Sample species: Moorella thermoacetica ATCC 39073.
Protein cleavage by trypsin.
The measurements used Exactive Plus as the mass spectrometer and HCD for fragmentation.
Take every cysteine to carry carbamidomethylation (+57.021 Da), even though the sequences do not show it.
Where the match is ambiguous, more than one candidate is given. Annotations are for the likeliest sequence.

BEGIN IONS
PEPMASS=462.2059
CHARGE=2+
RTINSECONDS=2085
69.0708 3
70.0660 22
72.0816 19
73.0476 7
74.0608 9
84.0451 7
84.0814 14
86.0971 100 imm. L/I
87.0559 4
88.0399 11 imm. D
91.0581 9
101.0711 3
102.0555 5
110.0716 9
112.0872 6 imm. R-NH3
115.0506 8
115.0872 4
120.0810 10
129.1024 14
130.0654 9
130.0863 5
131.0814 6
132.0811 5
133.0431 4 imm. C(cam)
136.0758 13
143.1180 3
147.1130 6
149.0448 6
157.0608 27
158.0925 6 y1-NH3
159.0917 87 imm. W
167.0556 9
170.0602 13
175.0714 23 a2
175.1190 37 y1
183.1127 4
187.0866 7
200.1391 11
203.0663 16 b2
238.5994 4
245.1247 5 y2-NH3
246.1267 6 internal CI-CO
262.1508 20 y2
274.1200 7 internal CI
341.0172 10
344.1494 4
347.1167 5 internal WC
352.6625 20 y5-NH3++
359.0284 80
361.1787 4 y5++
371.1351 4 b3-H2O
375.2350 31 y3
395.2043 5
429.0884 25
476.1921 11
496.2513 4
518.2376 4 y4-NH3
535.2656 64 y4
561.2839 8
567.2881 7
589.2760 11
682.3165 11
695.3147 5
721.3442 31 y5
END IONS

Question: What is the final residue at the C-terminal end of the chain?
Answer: Arginine (R)

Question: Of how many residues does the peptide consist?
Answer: 7 amino acid residues.

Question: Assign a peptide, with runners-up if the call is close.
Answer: SDWCISR (99%)

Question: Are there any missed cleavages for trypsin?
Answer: Zero missed sites.

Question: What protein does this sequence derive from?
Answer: Isoleucine--tRNA ligase (ileS, Q2RK59), residues 449 to 455 (other genes whose proteins hold it: 1).

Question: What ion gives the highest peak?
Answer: You are looking at imm. L/I at m/z 86.0971, which corresponds to the immonium ion of leucine or isoleucine.